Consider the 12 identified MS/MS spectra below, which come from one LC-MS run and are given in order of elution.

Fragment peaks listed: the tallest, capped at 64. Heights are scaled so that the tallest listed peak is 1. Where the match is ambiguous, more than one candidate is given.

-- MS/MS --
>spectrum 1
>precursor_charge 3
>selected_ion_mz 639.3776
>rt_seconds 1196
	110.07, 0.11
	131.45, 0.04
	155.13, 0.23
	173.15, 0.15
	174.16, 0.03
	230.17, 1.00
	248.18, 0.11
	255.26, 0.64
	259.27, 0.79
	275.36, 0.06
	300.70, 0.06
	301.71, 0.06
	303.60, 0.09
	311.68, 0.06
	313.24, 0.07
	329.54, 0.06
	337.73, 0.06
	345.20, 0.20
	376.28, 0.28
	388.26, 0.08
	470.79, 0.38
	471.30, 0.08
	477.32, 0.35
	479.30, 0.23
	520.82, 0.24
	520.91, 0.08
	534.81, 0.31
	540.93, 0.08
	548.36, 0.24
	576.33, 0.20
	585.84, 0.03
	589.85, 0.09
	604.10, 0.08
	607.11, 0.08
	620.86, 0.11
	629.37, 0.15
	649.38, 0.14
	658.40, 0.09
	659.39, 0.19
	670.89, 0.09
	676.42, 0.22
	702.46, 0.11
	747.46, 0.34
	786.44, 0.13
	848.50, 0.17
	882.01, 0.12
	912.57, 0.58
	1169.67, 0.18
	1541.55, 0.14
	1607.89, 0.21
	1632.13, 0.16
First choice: [TMT6plex]-DK[TMT6plex]THQTAQATK[TMT6plex] (confidence 99%)
Modifications: a TMT 6/10/11-plex tag on the N-terminus, a TMT 6/10/11-plex tag on K2 and a TMT 6/10/11-plex tag on K11
Matched intensity: 45%
Precursor neutral mass: 1915.111 Da
Ions assigned: 110.07 [H immonium]; 230.17 [tag ion]; 345.20 [b1]; 376.28 [y1]; 470.79 [b4^2]; 477.32 [y2]; 534.81 [b5^2]; 548.36 [y3]; 576.33 [b6-18^2]; 620.86 [b7^2]; 659.39 [y4-17]; 676.42 [y4]; 702.46 [b2]; 747.46 [y5]; 848.50 [y6]; 1169.67 [b6]

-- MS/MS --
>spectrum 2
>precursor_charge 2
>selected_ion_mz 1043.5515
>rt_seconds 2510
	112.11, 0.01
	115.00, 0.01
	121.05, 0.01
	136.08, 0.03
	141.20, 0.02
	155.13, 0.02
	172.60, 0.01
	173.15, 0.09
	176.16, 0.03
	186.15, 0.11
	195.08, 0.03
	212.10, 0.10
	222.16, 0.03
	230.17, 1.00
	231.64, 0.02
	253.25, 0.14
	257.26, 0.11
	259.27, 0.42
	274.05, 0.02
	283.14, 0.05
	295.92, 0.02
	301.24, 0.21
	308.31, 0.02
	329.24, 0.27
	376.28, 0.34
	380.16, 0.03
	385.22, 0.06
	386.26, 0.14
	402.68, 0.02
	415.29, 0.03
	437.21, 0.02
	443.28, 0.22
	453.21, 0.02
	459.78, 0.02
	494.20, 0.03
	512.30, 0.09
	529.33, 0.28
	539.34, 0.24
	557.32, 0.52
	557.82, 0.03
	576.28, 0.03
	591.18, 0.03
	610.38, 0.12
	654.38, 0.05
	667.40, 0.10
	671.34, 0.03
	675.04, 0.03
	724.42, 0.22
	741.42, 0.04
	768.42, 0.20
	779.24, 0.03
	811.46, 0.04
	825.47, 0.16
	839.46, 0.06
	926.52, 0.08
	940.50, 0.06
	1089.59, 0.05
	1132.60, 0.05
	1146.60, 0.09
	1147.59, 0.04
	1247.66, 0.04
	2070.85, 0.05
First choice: [TMT6plex]-VGGNPNATGYTTGGAYK[TMT6plex] (confidence 99%)
Modifications: a TMT 6/10/11-plex tag on the N-terminus and a TMT 6/10/11-plex tag on K17
Matched intensity: 73%
Source protein: Uncharacterized protein (KIW84_032351, A0A9D4XUM7)
Precursor neutral mass: 2085.088 Da
Ions assigned: 136.08 [Y immonium]; 212.10 [int(NP)]; 230.17 [tag ion]; 283.14 [int(PNA)]; 301.24 [a1]; 329.24 [b1]; 376.28 [y1]; 386.26 [b2]; 415.29 [a3]; 443.28 [b3]; 529.33 [a4]; 539.34 [y2]; 557.32 [b4]; 610.38 [y3]; 654.38 [b5]; 667.40 [y4]; 724.42 [y5]; 768.42 [b6]; 811.46 [a7]; 825.47 [y6]; 839.46 [b7]; 926.52 [y7]; 940.50 [b8]; 1089.59 [y8]; 1146.60 [y9]; 1247.66 [y10]

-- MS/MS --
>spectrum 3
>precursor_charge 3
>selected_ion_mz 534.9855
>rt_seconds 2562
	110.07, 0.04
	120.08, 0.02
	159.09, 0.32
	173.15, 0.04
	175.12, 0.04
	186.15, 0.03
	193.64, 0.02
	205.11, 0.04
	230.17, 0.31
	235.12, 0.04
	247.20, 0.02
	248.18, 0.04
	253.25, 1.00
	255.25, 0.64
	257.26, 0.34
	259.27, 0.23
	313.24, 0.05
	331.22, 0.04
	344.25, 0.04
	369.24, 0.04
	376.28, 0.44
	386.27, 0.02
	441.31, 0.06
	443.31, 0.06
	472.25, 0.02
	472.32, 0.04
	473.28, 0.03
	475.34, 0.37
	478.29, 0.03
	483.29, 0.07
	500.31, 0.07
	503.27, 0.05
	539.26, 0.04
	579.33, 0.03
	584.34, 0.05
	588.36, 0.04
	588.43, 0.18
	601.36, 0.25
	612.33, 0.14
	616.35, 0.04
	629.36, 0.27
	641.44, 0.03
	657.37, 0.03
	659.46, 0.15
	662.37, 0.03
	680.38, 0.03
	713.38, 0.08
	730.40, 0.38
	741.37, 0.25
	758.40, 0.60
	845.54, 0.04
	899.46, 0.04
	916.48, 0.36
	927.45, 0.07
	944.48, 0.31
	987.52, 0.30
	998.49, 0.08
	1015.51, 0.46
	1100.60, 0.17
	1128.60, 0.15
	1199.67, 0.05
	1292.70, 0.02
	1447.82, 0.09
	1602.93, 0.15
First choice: [TMT6plex]-RNEEWALVK[TMT6plex] (confidence 99%)
Modifications: a TMT 6/10/11-plex tag on the N-terminus and a TMT 6/10/11-plex tag on K9
Matched intensity: 63%
Source protein: 60S ribosomal protein L7-4 (KIW84_013959, A0A9D5GYW1)
Precursor neutral mass: 1601.935 Da
Ions assigned: 159.09 [W immonium]; 193.64 [b1^2]; 230.17 [tag ion]; 376.28 [y1]; 386.27 [b1]; 472.32 [a2]; 475.34 [y2]; 483.29 [b2-17]; 500.31 [b2]; 588.43 [y3]; 601.36 [a3]; 612.33 [b3-17]; 629.36 [b3]; 659.46 [y4]; 730.40 [a4]; 741.37 [b4-17]; 758.40 [b4]; 845.54 [y5]; 916.48 [a5]; 927.45 [b5-17]; 944.48 [b5]; 987.52 [a6]; 998.49 [b6-17]; 1015.51 [b6]; 1100.60 [a7]; 1128.60 [b7]; 1199.67 [y8-18]; 1602.93 [precursor]

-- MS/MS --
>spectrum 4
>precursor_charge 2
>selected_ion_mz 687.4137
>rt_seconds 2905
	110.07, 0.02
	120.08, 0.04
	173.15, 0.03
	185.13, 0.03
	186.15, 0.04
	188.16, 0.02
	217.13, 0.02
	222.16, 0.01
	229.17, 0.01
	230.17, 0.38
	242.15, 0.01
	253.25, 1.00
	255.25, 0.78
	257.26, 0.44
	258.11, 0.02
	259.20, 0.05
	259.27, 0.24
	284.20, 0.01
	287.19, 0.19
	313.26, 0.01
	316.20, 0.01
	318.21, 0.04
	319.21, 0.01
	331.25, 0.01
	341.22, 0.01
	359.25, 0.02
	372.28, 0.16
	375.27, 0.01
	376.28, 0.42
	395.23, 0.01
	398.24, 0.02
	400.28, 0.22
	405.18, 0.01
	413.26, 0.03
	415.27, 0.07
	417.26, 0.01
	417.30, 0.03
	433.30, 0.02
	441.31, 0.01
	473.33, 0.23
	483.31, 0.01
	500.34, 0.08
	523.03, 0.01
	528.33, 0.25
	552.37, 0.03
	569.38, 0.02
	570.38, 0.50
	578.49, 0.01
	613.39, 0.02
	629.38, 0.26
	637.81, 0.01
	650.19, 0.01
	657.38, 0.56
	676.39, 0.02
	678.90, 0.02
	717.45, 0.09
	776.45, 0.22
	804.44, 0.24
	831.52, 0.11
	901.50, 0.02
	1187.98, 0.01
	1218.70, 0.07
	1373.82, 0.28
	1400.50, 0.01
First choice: [TMT6plex]-GLQEFPPK[TMT6plex] (confidence 99%)
Modifications: a TMT 6/10/11-plex tag on the N-terminus and a TMT 6/10/11-plex tag on K8
Matched intensity: 57%
Precursor neutral mass: 1372.813 Da
Ions assigned: 120.08 [F immonium]; 230.17 [tag ion]; 242.15 [int(LQ)]; 258.11 [int(QE)]; 259.20 [a1]; 287.19 [b1]; 359.25 [y1-17]; 372.28 [a2]; 376.28 [y1]; 400.28 [b2]; 405.18 [int(QEF)]; 473.33 [y2]; 500.34 [a3]; 528.33 [b3]; 552.37 [y3-18]; 570.38 [y3]; 629.38 [a4]; 657.38 [b4]; 678.90 [precursor-17^2]; 717.45 [y4]; 776.45 [a5]; 804.44 [b5]; 901.50 [b6]; 1373.82 [precursor]

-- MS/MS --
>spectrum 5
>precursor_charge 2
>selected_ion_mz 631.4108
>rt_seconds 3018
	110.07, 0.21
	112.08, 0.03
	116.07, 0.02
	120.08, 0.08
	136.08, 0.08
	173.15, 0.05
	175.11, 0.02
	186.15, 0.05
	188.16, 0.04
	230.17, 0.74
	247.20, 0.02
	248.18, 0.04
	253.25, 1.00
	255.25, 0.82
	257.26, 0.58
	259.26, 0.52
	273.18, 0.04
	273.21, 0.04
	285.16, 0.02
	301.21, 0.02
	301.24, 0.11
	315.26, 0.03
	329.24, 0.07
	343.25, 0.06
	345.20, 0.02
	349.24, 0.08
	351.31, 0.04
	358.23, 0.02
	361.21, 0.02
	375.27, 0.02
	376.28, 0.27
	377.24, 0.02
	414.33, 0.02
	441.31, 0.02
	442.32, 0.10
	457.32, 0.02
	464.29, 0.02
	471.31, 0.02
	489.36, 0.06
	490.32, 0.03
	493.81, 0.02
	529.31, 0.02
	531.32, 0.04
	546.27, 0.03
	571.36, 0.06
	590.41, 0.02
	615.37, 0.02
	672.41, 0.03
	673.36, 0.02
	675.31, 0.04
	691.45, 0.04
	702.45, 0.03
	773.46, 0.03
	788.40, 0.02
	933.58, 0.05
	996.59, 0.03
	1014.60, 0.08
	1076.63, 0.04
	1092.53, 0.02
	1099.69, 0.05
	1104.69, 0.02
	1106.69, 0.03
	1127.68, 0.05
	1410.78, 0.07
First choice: [TMT6plex]-VLETTLK[TMT6plex] (confidence 90%)
Modifications: a TMT 6/10/11-plex tag on the N-terminus and a TMT 6/10/11-plex tag on K7
Matched intensity: 25%
Source protein: Cupin type-1 domain-containing protein (KIW84_076011, A0A9D5A2S6)
Precursor neutral mass: 1260.807 Da
Ions assigned: 230.17 [tag ion]; 301.24 [a1]; 329.24 [b1]; 376.28 [y1]; 414.33 [a2]; 442.32 [b2]; 489.36 [y2]; 571.36 [b3]; 590.41 [y3]; 672.41 [b4]; 691.45 [y4]; 773.46 [b5]; 933.58 [y6]

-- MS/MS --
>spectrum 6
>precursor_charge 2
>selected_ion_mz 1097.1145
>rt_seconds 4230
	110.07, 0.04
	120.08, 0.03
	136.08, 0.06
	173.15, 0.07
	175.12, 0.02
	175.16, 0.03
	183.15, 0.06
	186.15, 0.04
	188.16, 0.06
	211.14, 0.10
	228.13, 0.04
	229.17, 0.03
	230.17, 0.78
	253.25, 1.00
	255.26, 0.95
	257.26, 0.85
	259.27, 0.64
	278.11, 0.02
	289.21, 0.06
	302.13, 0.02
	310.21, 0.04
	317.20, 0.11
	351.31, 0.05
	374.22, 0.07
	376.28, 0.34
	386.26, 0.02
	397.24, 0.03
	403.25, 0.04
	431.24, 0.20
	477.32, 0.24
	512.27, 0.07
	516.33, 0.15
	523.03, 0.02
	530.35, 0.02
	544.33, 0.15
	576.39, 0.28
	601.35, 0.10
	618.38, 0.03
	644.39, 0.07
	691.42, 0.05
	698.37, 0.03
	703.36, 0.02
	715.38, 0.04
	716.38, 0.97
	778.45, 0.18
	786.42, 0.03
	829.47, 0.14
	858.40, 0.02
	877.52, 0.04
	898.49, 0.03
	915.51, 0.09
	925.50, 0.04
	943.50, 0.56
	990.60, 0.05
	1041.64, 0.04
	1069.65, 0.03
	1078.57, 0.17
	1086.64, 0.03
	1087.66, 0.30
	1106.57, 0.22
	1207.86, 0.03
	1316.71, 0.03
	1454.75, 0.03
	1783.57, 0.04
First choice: [TMT6plex]-SGGLGDLNYPLVSDVTK[TMT6plex] (confidence 99%)
Modifications: a TMT 6/10/11-plex tag on the N-terminus and a TMT 6/10/11-plex tag on K17
Matched intensity: 58%
Source protein: thioredoxin-dependent peroxiredoxin (KIW84_031243, A0A9D4XUG1)
Precursor neutral mass: 2192.214 Da
Ions assigned: 136.08 [Y immonium]; 183.15 [int(PL-28)]; 211.14 [int(PL)]; 228.13 [int(LN)]; 230.17 [tag ion]; 278.11 [int(NY)]; 289.21 [a1]; 302.13 [int(VSD)]; 310.21 [int(PLV)]; 317.20 [b1]; 374.22 [b2]; 376.28 [y1]; 397.24 [int(PLVS)]; 403.25 [a3]; 431.24 [b3]; 477.32 [y2]; 512.27 [int(PLVSD)]; 516.33 [a4]; 544.33 [b4]; 576.39 [y3]; 601.35 [b5]; 691.42 [y4]; 698.37 [b6-18]; 716.38 [b6]; 778.45 [y5]; 829.47 [b7]; 877.52 [y6]; 915.51 [a8]; 925.50 [b8-18]; 943.50 [b8]; 990.60 [y7]; 1069.65 [y8-18]; 1078.57 [a9]; 1087.66 [y8]; 1106.57 [b9]; 1316.71 [b11]

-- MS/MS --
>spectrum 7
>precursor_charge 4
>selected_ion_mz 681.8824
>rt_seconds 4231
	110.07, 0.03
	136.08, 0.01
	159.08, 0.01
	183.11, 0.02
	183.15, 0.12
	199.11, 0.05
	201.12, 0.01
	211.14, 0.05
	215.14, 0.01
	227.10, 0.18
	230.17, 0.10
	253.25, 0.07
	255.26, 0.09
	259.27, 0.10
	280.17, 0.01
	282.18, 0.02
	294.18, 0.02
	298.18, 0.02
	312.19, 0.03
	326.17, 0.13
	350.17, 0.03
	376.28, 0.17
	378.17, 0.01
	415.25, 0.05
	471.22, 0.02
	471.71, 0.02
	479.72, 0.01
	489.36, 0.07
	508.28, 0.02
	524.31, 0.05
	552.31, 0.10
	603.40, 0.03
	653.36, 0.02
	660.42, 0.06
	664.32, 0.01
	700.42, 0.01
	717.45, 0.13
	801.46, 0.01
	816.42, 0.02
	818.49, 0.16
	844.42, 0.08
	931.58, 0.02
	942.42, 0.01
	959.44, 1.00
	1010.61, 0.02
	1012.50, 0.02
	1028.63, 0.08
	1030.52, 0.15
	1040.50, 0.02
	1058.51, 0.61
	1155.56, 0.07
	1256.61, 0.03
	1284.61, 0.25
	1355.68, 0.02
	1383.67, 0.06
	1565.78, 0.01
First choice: [TMT6plex]-ANHEYDVPEVISLPITGGNLK[TMT6plex] (confidence 99%)
Modifications: a TMT 6/10/11-plex tag on the N-terminus and a TMT 6/10/11-plex tag on K21
Matched intensity: 91%
Source protein: Protein CutA, chloroplastic (KIW84_051568, A0A9D4WMZ9)
Precursor neutral mass: 2723.500 Da
Ions assigned: 110.07 [H immonium]; 136.08 [Y immonium]; 159.08 [int(TG)]; 183.11 [int(IS-18)]; 183.15 [int(LP-28)]; 199.11 [int(PE-28)]; 201.12 [int(IS)]; 211.14 [int(LP)]; 215.14 [int(IT)]; 227.10 [int(PE)]; 230.17 [tag ion]; 280.17 [int(SLP-18)]; 294.18 [int(PIT-18)]; 298.18 [int(SLP)]; 312.19 [int(PIT)]; 326.17 [int(VPE)]; 376.28 [y1]; 378.17 [int(YDV)]; 415.25 [b2]; 471.22 [b6-18^2]; 471.71 [b6-17^2]; 489.36 [y2]; 524.31 [a3]; 552.31 [b3]; 603.40 [y3]; 660.42 [y4]; 664.32 [b4-17]; 700.42 [y5-17]; 717.45 [y5]; 801.46 [y6-17]; 816.42 [a5]; 818.49 [y6]; 844.42 [b5]; 931.58 [y7]; 942.42 [b6-17]; 959.44 [b6]; 1028.63 [y8]; 1030.52 [a7]; 1040.50 [b7-18]; 1058.51 [b7]; 1155.56 [b8]; 1256.61 [a9]; 1284.61 [b9]; 1355.68 [a10]; 1383.67 [b10]; 1565.78 [b12-18]

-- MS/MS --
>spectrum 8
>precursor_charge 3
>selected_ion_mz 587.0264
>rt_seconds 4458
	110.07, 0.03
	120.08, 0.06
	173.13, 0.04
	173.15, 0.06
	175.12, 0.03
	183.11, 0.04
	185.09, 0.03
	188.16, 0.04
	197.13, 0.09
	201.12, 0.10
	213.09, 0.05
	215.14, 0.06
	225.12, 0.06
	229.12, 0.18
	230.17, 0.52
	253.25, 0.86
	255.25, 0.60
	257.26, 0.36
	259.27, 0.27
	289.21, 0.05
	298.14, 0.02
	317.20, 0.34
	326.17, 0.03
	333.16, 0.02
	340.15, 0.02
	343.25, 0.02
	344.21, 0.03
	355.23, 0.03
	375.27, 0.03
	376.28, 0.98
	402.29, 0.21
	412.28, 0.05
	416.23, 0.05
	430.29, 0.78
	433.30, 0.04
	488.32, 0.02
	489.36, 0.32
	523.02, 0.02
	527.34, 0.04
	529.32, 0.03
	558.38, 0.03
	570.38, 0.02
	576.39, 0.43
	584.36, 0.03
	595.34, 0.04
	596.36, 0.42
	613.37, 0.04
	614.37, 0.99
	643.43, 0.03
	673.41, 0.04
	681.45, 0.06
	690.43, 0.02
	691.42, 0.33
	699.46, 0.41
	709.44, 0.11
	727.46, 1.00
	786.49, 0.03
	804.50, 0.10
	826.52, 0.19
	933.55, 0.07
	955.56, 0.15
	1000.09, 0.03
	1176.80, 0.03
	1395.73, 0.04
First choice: [TMT6plex]-SIPSIVELDSLK[TMT6plex] (confidence 99%)
Modifications: a TMT 6/10/11-plex tag on the N-terminus and a TMT 6/10/11-plex tag on K12
Matched intensity: 71%
Source protein: UTP--glucose-1-phosphate uridylyltransferase (KIW84_054109, A0A9D5AHV9)
Precursor neutral mass: 1758.057 Da
Ions assigned: 173.13 [int(SI-28)]; 183.11 [int(SI-18)]; 185.09 [int(PS)]; 201.12 [int(SI)]; 229.12 [int(VE)]; 230.17 [tag ion]; 289.21 [a1]; 317.20 [b1]; 376.28 [y1]; 402.29 [a2]; 412.28 [b2-18]; 430.29 [b2]; 489.36 [y2]; 527.34 [b3]; 558.38 [y3-18]; 576.39 [y3]; 596.36 [b4-18]; 614.37 [b4]; 673.41 [y4-18]; 691.42 [y4]; 699.46 [a5]; 709.44 [b5-18]; 727.46 [b5]; 786.49 [y5-18]; 804.50 [y5]; 826.52 [b6]; 933.55 [y6]; 955.56 [b7]

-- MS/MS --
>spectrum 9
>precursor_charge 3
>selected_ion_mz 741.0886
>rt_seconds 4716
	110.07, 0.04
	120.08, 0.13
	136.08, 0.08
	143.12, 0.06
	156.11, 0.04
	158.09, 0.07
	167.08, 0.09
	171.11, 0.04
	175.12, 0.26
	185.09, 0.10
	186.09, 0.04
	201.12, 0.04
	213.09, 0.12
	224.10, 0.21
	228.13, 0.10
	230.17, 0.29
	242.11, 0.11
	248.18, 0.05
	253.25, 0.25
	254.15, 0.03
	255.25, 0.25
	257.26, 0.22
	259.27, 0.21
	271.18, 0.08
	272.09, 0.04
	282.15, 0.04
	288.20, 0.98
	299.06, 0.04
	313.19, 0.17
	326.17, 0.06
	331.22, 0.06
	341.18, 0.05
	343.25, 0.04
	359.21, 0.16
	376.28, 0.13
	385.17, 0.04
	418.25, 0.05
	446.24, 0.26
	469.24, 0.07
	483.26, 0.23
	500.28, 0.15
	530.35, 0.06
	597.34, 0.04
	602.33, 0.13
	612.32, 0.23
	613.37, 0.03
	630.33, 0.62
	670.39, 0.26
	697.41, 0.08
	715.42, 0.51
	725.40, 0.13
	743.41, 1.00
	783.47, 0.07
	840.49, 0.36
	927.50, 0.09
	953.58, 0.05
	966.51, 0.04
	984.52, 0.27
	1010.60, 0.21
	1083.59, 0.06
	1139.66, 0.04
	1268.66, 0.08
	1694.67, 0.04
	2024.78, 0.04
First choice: [TMT6plex]-ESPSLPSGVQGLGLGLPDLR (confidence 99%)
Modifications: a TMT 6/10/11-plex tag on the N-terminus
Matched intensity: 79%
Source protein: Uncharacterized protein (KIW84_042216, A0A9D5ASS7)
Precursor neutral mass: 2220.244 Da
Ions assigned: 143.12 [int(GL-28)]; 158.09 [y1-17]; 167.08 [int(SP-18)]; 171.11 [int(GL)]; 175.12 [y1]; 185.09 [int(SP)]; 186.09 [int(QG)]; 201.12 [int(SL)]; 213.09 [int(PD)]; 224.10 [int(PSG-18)]; 228.13 [int(VQ)]; 230.17 [tag ion]; 242.11 [int(PSG)]; 271.18 [y2-17]; 288.20 [y2]; 326.17 [int(LPD)]; 331.22 [a1]; 341.18 [int(PSGV)]; 359.21 [b1]; 418.25 [a2]; 446.24 [b2]; 469.24 [int(PSGVQ)]; 483.26 [y4-17]; 500.28 [y4]; 602.33 [a4]; 612.32 [b4-18]; 613.37 [y5]; 630.33 [b4]; 670.39 [y6]; 715.42 [a5]; 725.40 [b5-18]; 743.41 [b5]; 783.47 [y7]; 840.49 [y8]; 927.50 [b7]; 953.58 [y9]; 966.51 [b8-18]; 984.52 [b8]; 1010.60 [y10]; 1083.59 [b9]; 1268.66 [b11]

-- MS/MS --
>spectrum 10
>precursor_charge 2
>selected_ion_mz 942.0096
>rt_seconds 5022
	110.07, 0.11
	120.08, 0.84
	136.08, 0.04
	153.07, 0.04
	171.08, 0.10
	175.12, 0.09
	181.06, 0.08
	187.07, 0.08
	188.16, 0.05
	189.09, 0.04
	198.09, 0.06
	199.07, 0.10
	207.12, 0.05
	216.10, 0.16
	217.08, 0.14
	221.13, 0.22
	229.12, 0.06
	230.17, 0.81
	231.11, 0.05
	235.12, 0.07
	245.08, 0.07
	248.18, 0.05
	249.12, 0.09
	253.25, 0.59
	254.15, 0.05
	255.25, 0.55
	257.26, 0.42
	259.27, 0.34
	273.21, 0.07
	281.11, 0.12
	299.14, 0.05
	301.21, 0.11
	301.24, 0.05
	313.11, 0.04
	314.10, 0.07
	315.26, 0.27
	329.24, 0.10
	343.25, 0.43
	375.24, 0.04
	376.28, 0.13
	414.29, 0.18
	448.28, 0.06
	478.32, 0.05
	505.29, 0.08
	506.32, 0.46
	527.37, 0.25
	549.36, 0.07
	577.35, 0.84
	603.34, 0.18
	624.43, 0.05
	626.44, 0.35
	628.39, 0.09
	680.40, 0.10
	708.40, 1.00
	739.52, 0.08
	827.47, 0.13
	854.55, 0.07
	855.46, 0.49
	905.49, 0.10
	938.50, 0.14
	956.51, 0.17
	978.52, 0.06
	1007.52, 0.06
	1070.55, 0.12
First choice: [TMT6plex]-AFGVSVDFIDVELSR (confidence 90%)
Modifications: a TMT 6/10/11-plex tag on the N-terminus
Matched intensity: 20%
Source protein: 26S proteasome regulatory subunit RPN7 (KIW84_041995, A0A9D4XE58)
Precursor neutral mass: 1882.005 Da
Ions assigned: 120.08 [F immonium]; 175.12 [y1]; 230.17 [tag ion]; 273.21 [a1]; 301.21 [b1]; 375.24 [y3]; 448.28 [b2]; 505.29 [b3]; 603.34 [y5]; 905.49 [b7]; 978.52 [y8]

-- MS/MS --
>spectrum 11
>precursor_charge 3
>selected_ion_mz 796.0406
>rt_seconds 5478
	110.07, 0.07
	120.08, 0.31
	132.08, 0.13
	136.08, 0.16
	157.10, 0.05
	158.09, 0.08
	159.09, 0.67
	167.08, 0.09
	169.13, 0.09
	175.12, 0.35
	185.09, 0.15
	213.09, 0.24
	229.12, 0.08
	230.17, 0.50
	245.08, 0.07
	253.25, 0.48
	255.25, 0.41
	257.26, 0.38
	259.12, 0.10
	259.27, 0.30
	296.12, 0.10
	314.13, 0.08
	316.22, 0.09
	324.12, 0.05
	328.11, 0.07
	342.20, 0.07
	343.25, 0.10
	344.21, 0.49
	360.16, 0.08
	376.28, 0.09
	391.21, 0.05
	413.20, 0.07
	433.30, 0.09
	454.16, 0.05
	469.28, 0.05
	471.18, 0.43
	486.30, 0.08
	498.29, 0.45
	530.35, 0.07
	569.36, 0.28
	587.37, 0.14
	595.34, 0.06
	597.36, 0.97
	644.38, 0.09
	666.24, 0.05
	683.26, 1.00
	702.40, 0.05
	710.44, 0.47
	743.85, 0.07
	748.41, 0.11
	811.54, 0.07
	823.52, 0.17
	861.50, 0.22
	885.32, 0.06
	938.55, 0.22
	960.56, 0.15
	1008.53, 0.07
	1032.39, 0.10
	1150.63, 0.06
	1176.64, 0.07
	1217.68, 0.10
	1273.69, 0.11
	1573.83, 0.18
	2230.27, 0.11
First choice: [+229.1629]-NPGVILDETWFSDPDFC[+45.9877]R (confidence 90%)
Source protein: NAD-dependent epimerase/dehydratase domain-containing protein (KIW84_043819, A0A9D5APK9)
Precursor neutral mass: 2385.100 Da
Ions assigned: 120.08 [F immonium]; 158.09 [y1-17]; 159.09 [W immonium]; 175.12 [y1]; 185.09 [int(DP-28)]; 213.09 [int(DP)]; 229.12 [int(LD)]; 230.17 [tag ion]; 245.08 [int(DE)]; 316.22 [a1]; 324.12 [y2]; 328.11 [int(DPD)]; 342.20 [int(ILD)]; 344.21 [b1]; 360.16 [int(PDF)]; 454.16 [y3-17]; 471.18 [y3]; 498.29 [b3]; 569.36 [a4]; 595.34 [int(PGVILD)]; 597.36 [b4]; 666.24 [y5-17]; 683.26 [y5]; 710.44 [b5]; 823.52 [b6]; 885.32 [y7]; 938.55 [b7]; 1032.39 [y8]; 1150.63 [b9-18]

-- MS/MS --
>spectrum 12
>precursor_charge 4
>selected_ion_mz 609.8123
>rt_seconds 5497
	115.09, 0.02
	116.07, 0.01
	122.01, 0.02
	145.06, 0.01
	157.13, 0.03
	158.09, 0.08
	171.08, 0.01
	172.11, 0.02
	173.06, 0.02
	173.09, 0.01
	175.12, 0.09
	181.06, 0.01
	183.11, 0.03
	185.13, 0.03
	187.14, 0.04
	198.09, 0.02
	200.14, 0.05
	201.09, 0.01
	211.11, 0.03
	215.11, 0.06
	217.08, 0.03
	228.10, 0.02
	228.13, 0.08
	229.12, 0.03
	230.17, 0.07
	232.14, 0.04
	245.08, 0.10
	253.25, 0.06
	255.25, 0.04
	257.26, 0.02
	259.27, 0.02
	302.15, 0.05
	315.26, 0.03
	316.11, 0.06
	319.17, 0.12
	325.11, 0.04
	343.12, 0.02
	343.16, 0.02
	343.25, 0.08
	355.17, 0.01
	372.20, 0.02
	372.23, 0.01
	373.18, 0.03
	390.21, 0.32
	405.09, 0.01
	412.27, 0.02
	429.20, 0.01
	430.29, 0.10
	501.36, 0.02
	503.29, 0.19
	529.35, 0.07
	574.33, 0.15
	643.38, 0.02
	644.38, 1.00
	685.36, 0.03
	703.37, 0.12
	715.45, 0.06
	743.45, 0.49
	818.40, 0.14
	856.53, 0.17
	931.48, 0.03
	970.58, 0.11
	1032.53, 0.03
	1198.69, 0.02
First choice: [+229.1629]-ISVDVLNLDGC[+45.9877]TIDEALASGR (confidence 90%)
Precursor neutral mass: 2435.220 Da
Ions assigned: 145.06 [int(SG)]; 157.13 [int(AL-28)]; 158.09 [y1-17]; 173.06 [int(DG)]; 173.09 [int(EA-28)]; 175.12 [y1]; 185.13 [int(AL)]; 200.14 [int(LN-28)]; 201.09 [int(EA)]; 215.11 [y2-17]; 217.08 [int(DE-28)]; 228.13 [int(LN)]; 229.12 [int(LD)]; 230.17 [tag ion]; 232.14 [y2]; 245.08 [int(DE)]; 302.15 [y3-17]; 315.26 [a1]; 316.11 [int(DEA)]; 319.17 [y3]; 343.16 [int(NLD)]; 343.25 [b1]; 372.20 [y4-18]; 373.18 [y4-17]; 390.21 [y4]; 412.27 [b2-18]; 429.20 [int(IDEA)]; 430.29 [b2]; 501.36 [a3]; 503.29 [y5]; 529.35 [b3]; 574.33 [y6]; 644.38 [b4]; 685.36 [y7-18]; 703.37 [y7]; 715.45 [a5]; 743.45 [b5]; 818.40 [y8]; 856.53 [b6]; 931.48 [y9]; 970.58 [b7]; 1032.53 [y10]; 1198.69 [b9]

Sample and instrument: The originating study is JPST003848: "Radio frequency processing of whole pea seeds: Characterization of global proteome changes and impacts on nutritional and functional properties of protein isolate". The origin of the sample is Lathyrus oleraceus subsp. oleraceus. Conditions of this sample: material: seed protein isolate. The protein sample was treated with trypsin for digestion. Spectra from Q Exactive.